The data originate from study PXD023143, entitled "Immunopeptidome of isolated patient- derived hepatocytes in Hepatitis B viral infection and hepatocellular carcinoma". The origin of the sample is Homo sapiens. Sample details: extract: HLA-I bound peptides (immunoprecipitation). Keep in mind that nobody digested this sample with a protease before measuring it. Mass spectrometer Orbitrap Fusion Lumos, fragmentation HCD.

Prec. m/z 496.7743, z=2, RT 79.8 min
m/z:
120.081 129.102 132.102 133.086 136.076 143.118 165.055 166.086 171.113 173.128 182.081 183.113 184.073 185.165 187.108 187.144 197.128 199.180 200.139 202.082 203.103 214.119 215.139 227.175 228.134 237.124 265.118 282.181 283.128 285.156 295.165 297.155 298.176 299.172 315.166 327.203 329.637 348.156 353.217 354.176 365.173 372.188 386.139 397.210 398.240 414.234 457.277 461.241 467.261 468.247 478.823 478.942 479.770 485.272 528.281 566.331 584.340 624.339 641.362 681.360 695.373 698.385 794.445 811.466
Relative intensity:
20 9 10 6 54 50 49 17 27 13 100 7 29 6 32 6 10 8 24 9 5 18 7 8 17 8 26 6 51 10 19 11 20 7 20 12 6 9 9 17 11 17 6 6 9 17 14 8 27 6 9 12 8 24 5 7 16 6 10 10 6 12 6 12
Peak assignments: 136.08 immonium Y | 143.12 a2+ | 171.11 b2+ | 182.08 y1+ | 184.07 internal-NS-H2O | 200.14 internal-NL-CO | 202.08 internal-NS | 214.12 internal-VN | 228.13 internal-NL | 285.16 b3+ | 295.17 y2+ | 297.16 internal-NSL-H2O | 315.17 internal-NSL | 327.20 internal-LVN | 354.18 b4-H2O+ | 372.19 b4+ | 414.23 internal-VNSL | 457.28 a5+ | 467.26 b5-H2O+ | 468.25 b5-NH3+ | 485.27 b5+ | 566.33 b6-H2O+ | 584.34 b6+ | 681.36 b7-NH3+ | 698.39 b7+ | 794.45 b8-NH3+ | 811.47 b8+
Potential peptides:
- AVNSLVNLY, 98%
Elemental formula: C45H73N11O14
Theoretical neutral mass: 991.5338 Da
Precursor error: +0.2 ppm
Intensity explained: 57%
Cleavages seen: 7 of 8
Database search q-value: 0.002
Species: Homo sapiens
Neutral mass: 991.534 Da
Order not shown by the fragments: A1-V2